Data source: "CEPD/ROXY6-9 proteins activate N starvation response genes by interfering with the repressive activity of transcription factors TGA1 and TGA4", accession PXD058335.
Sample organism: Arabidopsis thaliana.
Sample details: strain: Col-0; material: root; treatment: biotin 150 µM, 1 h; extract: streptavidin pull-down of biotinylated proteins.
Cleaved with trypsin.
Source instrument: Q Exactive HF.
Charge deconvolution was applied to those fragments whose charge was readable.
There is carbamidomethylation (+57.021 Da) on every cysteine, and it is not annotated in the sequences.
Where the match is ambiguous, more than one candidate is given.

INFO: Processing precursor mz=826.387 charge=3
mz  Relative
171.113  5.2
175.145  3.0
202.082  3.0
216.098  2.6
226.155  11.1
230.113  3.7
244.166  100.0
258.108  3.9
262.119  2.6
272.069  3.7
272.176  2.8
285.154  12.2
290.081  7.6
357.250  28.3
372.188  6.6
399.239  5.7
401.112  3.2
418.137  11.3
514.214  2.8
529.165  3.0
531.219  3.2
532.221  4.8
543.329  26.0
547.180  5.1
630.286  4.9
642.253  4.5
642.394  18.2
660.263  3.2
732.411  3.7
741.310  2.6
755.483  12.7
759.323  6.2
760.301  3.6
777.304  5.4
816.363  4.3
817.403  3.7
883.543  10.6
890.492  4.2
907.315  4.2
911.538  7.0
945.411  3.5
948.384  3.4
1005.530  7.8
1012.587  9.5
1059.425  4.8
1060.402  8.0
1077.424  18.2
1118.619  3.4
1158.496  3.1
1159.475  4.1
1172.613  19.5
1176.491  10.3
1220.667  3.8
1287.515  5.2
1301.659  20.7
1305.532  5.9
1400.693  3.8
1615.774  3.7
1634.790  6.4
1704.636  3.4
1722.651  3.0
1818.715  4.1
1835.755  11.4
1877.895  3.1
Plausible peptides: {"GINSCSGTGNEVECEQLVWIPK": "very strong, 99%"}
Explained intensity: 80%
Cleavages seen: 15 of 21
Measured neutral mass: 2476.139 Da
Residues the ladder does not order: G1-I2, S6-N10, P21-K22
Peak assignments:
y2 +PK 244.17
y3 +I 357.25
y4 +W 543.33
y5 +V 642.39
y6 +L 755.48
y7 +Q 883.54
y8 +E 1012.59
y9 +C 1172.61
y10 +E 1301.66
b2 +GI 171.11
b3 +N 285.15
b4 +S 372.19
b5 +C 532.22
b10 948.38
b11 +E 1077.42
b12 +V 1176.49
b13 +E 1305.53
b16 +CEQ 1722.65
b17 +L 1835.76
y2-18 226.16
b5-18 514.21
b8-17 760.30
b11-18 1059.43
b11-17 1060.40
b12-18 1158.50
b12-17 1159.48
b13-18 1287.52
b16-18 1704.64
b17-17 1818.72
NS internal 202.08
GTG internal 216.10
EQ-28 internal 230.11
EQ internal 258.11
EC-18 internal 272.07
EC internal 290.08
LVW internal 399.24
CEQ internal 418.14
CEQL internal 531.22
ECEQ internal 547.18